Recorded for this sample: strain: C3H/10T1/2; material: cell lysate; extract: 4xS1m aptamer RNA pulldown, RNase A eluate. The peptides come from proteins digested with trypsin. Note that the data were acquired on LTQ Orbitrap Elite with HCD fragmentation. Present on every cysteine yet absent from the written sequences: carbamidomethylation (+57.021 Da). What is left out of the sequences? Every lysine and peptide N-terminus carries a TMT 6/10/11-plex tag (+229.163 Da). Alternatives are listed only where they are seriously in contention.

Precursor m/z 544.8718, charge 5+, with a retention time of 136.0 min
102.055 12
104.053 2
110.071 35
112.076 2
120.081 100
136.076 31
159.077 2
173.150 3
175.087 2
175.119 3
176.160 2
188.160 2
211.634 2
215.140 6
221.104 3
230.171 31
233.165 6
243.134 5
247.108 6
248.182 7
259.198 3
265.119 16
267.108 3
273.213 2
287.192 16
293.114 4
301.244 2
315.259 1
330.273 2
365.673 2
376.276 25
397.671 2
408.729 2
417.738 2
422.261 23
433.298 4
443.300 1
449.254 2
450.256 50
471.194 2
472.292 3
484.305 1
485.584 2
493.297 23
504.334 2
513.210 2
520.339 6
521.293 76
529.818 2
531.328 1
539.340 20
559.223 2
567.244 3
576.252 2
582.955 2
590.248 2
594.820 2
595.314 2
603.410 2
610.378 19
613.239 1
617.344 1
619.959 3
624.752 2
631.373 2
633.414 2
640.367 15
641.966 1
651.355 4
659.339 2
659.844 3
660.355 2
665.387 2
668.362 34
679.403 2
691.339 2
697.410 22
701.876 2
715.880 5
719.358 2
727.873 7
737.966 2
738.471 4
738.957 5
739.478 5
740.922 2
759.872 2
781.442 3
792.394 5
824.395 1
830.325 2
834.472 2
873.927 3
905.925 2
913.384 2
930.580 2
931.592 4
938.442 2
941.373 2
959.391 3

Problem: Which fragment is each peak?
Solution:
* 102.055 = imm(E)
* 104.053 = imm(M)
* 110.071 = imm(H)
* 120.081 = imm(F)
* 136.076 = imm(Y)
* 159.077 = internal-SA
* 215.140 = internal-IE-CO
* 230.171 = cleaved tag
* 243.134 = internal-IE
* 259.198 = a1
* 265.119 = internal-EY-CO
* 267.108 = internal-EH
* 287.192 = b1
* 293.114 = internal-EY
* 376.276 = y1
* 408.729 = y5-H2O++
* 417.738 = y5++
* 422.261 = a2
* 450.256 = b2
* 493.297 = a3
* 521.293 = b3
* 539.340 = y2
* 610.378 = y3
* 640.367 = a4
* 659.339 = y9-CH4SO++
* 659.844 = y9-CH4SO++ iso1
* 668.362 = b4
* 679.403 = y4-H2O
* 691.339 = y9++
* 697.410 = y4
* 727.873 = y10-CH4SO++
* 759.872 = y10++
* 781.442 = b5
* 792.394 = y11-CH4SO++
* 824.395 = y11++
* 834.472 = y5
* 873.927 = y12-CH4SO++
* 905.925 = y12++

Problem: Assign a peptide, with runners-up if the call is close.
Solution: GYAFIEYEHERDM[+15.9949]HSAYK - 0.99